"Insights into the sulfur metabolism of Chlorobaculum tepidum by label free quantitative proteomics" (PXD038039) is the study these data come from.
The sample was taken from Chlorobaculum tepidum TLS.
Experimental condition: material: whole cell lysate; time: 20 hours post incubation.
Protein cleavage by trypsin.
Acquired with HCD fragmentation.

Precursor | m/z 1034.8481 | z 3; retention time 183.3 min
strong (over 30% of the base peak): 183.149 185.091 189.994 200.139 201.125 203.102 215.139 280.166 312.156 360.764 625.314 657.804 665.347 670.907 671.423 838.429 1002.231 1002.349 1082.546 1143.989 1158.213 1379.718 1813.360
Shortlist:
1. TTTTAM(ox)VATMLLEAGQSPTVMIGGVSDYLK	speculative
2. TTTTAMVATM(ox)LLEAGQSPTVMIGGVSDYLK	speculative
Precursor neutral mass: 3101.522 Da
Peak assignments (top candidate): b2-H2O = 185.091, b2 = 203.102, y5 = 625.314, y8 = 838.429, y10 = 1082.546, y13 = 1379.718